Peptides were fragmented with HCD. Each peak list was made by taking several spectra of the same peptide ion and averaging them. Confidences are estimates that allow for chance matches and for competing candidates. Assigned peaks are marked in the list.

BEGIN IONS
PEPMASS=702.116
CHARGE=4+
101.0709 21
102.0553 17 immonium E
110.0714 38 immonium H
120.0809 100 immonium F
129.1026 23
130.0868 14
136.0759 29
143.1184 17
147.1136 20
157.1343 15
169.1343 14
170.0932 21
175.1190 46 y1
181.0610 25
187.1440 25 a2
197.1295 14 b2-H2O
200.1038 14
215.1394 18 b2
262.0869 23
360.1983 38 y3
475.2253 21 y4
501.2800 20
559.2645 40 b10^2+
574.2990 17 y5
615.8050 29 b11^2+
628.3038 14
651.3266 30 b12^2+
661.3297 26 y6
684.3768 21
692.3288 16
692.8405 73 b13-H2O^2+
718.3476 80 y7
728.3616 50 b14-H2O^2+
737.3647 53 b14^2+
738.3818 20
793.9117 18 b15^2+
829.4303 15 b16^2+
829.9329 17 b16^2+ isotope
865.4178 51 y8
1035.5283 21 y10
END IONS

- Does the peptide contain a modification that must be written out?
  Negative.

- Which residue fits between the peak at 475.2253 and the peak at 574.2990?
  Taking the difference yields 99.0737, in agreement with valine (V), residue mass 99.0684.

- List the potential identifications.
  TLAGHSFHHEIATAIALGLFGSVDANR
Conf.: 99%